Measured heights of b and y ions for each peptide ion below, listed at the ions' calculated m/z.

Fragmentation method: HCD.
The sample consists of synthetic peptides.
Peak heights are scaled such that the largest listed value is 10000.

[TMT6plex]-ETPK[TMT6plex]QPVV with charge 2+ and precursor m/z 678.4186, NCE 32
{217.155, 100} (y2)
{314.207, 1300} (y3)
{359.213, 3201} (b1)
{442.266, 300} (y4)
{457.789, 1300} (b4^2+)
{460.260, 2800} (b2)
{499.316, 200} (y7^2+)
{521.818, 10000} (b5^2+)
{570.345, 1400} (b6^2+)
{619.879, 10000} (b7^2+)
{799.524, 200} (y5)
{896.577, 2500} (y6)
{914.571, 500} (b4)
{997.624, 1400} (y7)
{1042.630, 1200} (b5)

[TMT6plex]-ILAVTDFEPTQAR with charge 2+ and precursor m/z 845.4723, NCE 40
{175.119, 4700} (y1)
{246.156, 1100} (y2)
{343.254, 9600} (b1)
{374.215, 900} (y3)
{456.338, 7402} (b2)
{475.262, 200} (y4)
{527.375, 7598} (b3)
{572.315, 10000} (y5)
{626.444, 3000} (b4)
{701.358, 600} (y6)
{727.492, 800} (b5)
{842.518, 5200} (b6)
{848.426, 7798} (y7)
{963.453, 900} (y8)
{989.587, 1000} (b7)
{1064.501, 1500} (y9)
{1118.630, 1200} (b8)
{1163.569, 1000} (y10)
{1234.606, 1700} (y11)
{1347.690, 2000} (y12)

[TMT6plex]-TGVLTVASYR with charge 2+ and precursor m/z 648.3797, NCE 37
{175.119, 10000} (y1)
{331.218, 2300} (b1)
{388.239, 2100} (b2)
{487.308, 4199} (b3)
{496.251, 1200} (y4)
{600.392, 3401} (b4)
{696.367, 1500} (y6)
{701.440, 5400} (b5)
{800.508, 2700} (b6)
{809.452, 2200} (y7)
{871.545, 3101} (b7)
{958.577, 1899} (b8)
{965.541, 3999} (y9)

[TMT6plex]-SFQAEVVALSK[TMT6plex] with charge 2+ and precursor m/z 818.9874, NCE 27
{317.202, 4800} (b1)
{376.276, 6201} (y1)
{463.308, 10000} (y2)
{464.271, 3501} (b2)
{576.392, 5498} (y3)
{592.329, 5698} (b3)
{647.429, 8599} (y4)
{663.366, 3899} (b4)
{746.497, 6699} (y5)
{792.409, 7002} (b5)
{845.566, 4399} (y6)
{891.477, 6299} (b6)
{974.608, 2500} (y7)
{990.546, 4600} (b7)
{1045.646, 2800} (y8)
{1061.583, 3301} (b8)
{1173.704, 1700} (y9)
{1174.667, 3101} (b9)